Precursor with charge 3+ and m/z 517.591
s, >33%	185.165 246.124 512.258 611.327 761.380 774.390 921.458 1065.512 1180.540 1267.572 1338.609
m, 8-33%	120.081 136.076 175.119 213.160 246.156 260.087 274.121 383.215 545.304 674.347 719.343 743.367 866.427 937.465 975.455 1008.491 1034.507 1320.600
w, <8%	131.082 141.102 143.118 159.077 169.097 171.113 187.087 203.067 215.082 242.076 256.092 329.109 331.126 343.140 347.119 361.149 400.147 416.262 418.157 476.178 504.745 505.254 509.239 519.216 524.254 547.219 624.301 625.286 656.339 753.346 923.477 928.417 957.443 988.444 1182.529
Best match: IVASDGSFYVEHAR (confidence 99%)
Formula: C69H103N19O22 | Share of listed intensity explained: 71% | Cleavages seen: 13 of 13 | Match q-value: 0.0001 | Protein: ADAM10 endopeptidase (LOC113500625, A0A7E5W9F3) | Species: Trichoplusia ni | Precursor neutral mass: 1549.751 Da
Annotation: 175.119 = y1 +R | 246.156 = y2 +A | 383.215 = y3 +H | 512.258 = y4 +E | 611.327 = y5 +V | 774.390 = y6 +Y | 921.458 = y7 +F | 1008.491 = y8 +S | 504.745 = y8++ | 1065.512 = y9 +G | 1180.540 = y10 +D | 1267.572 = y11 +S | 1338.609 = y12 +A | 719.343 = y13++ +V | 213.160 = b2 +IV | 524.254 = y9-H2O++ | 625.286 = y11-H2O++ | 1320.600 = y12-H2O | 185.165 = a2 | 131.082 = AS-CO internal | 143.118 = VA-CO internal | 159.077 = AS internal | 171.113 = VA internal | 203.067 = SD internal | 242.076 = SDG-H2O internal | 260.087 = SDG internal | 331.126 = ASDG internal | 347.119 = SDGS internal | 120.081 = imm. F | 136.076 = imm. Y

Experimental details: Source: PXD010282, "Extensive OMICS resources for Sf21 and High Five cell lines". The study's record names Spodoptera frugiperda and Trichoplusia ni. Experimental condition: strain: High Five; material: cells; extract: tryptic peptides, high pH reversed-phase prefractionated; method: MaxQuant Andromeda peak list, HCD FTMS. enzyme=trypsin. Fragments with a clear isotope pattern were recalculated as singly charged ions.